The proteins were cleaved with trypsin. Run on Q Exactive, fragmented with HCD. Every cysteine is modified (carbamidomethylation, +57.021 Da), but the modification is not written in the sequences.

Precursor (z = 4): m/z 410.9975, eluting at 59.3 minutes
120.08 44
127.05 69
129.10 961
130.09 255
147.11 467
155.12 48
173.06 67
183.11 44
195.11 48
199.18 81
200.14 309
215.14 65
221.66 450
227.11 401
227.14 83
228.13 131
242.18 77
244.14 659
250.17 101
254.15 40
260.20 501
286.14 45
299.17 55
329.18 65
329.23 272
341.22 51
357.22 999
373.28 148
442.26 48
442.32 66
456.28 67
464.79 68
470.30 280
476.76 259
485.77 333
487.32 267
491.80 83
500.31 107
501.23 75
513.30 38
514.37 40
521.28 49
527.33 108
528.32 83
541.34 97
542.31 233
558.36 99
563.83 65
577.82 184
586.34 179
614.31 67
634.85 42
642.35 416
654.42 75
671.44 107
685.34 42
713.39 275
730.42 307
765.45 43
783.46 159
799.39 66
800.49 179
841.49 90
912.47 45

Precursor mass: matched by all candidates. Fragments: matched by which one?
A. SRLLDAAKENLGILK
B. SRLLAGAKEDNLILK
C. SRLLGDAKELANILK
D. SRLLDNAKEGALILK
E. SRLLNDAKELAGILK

Best fit: C
Matched b and y ions stand at 8 for A, 10 for B, 21 for C, 8 for D and 8 for E.

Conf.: 0.99
Peak annotations: 129.10 [y1-H2O] | 130.09 [y1-NH3] | 147.11 [y1] | 173.06 [internal GD] | 200.14 [internal AK] | 227.11 [b2-NH3] | 228.13 [internal NI] | 242.18 [y2-H2O] | 244.14 [b2] | 260.20 [y2] | 286.14 [internal LGD] | 299.17 [internal LAN] | 329.18 [internal AKE] | 329.23 [a3] | 341.22 [internal NIL] | 357.22 [b3] | 373.28 [y3] | 442.26 [internal AKEL] | 442.32 [a4] | 456.28 [y8-NH3^2] | 464.79 [y8^2] | 470.30 [b4] | 476.76 [b9-H2O^2] | 485.77 [b9^2] | 487.32 [y4] | 491.80 [y9-NH3^2] | 500.31 [y9^2] | 527.33 [b5] | 541.34 [y5-NH3] | 542.31 [b10^2] | 558.36 [y5] | 577.82 [b11^2] | 586.34 [y11^2] | 634.85 [b12^2] | 642.35 [b6] | 654.42 [y6-NH3] | 671.44 [y6] | 713.39 [b7] | 783.46 [y7-NH3] | 800.49 [y7] | 841.49 [b8]